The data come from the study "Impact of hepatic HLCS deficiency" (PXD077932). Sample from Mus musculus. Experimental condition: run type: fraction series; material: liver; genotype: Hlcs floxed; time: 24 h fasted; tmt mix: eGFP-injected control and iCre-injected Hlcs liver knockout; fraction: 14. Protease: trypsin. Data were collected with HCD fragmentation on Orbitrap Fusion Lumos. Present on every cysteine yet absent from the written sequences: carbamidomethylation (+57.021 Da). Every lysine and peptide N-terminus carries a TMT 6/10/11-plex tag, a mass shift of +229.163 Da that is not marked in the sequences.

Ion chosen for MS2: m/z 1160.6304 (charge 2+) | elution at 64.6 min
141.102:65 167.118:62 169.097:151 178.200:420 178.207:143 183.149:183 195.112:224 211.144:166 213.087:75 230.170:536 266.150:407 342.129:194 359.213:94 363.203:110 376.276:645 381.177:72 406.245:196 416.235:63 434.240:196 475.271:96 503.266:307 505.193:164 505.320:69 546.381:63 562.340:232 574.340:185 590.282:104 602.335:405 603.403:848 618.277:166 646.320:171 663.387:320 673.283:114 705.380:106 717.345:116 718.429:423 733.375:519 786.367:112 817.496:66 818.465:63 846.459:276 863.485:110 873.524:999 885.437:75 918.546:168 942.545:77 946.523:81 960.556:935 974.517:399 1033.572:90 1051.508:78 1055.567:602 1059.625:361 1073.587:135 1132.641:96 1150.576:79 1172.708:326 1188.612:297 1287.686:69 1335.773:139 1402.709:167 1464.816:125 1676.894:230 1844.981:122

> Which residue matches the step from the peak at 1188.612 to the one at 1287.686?
Spacing 99.074 -> valine (V), residue mass 99.068.

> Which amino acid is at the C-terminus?
That is lysine (K).

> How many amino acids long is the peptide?
The peptide is 18 residues long.

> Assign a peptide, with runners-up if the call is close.
EGSVMLQVDVDTVN(+0.98)GGLK
ID confidence: 0.99
Also possible: none

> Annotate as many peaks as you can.
376.276 y1 +K
546.381 y3 +GL
603.403 y4 +G
718.429 y5 +N(+0.98)
817.496 y6 +V
918.546 y7 +T
1033.572 y8 +D
1132.641 y9 +V
359.213 b1 +E
416.235 b2 +G
503.266 b3 +S
602.335 b4 +V
733.375 b5 +M
846.459 b6 +L
974.517 b7 +Q
1073.587 b8 +V
1188.612 b9 +D
1287.686 b10 +V
1402.709 b11 +D
1055.567 b8-H2O
475.271 a3
574.340 a4
705.380 a5
818.465 a6
946.523 a7
230.170 tag ion

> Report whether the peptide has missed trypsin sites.
Zero missed sites.

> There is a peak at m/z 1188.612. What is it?
The ion b9 gives the peak at m/z 1188.612; it corresponds to the first 9 residues (EGSVMLQVD), charge 1+.